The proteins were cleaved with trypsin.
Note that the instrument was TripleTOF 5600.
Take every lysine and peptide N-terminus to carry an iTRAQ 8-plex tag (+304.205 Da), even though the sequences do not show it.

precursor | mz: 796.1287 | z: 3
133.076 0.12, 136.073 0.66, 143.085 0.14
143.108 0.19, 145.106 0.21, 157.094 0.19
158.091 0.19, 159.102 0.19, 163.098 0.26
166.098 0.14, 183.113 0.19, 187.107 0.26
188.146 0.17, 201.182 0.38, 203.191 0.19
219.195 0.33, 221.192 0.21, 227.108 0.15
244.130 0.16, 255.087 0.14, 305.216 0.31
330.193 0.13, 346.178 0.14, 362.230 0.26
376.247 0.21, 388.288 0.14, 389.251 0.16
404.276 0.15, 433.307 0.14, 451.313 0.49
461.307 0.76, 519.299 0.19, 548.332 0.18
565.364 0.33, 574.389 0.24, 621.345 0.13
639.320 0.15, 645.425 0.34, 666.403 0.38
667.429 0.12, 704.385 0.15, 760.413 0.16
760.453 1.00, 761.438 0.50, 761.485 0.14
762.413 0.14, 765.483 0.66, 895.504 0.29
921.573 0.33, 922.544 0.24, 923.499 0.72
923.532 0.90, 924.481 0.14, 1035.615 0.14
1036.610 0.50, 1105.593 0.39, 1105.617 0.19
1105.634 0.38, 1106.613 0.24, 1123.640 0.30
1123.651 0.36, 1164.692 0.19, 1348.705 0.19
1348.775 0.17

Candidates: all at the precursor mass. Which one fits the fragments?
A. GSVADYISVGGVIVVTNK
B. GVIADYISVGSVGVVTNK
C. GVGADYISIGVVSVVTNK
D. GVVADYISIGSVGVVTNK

B, GVIADYISVGSVGVVTNK. Match counts for b and y ions: 6 for A, 14 for B, 7 for C and 8 for D.

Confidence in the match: 0.99
Explained peaks:
| m/z | ion |
|---|---|
| 136.073 | immonium Y |
| 187.107 | int SV |
| 244.130 | int SVG |
| 305.216 | cleaved tag |
| 362.230 | b1 |
| 433.307 | a2 |
| 451.313 | y1 |
| 461.307 | b2 |
| 548.332 | y2-NH3 |
| 565.364 | y2 |
| 574.389 | b3 |
| 645.425 | b4 |
| 666.403 | y3 |
| 760.453 | b5 |
| 765.483 | y4 |
| 921.573 | y6 |
| 923.499 | b6 |
| 1036.610 | b7 |
| 1105.617 | b8-H2O |
| 1106.613 | b8-H2O 13C |
| 1123.640 | b8 |
| 1164.692 | y9 |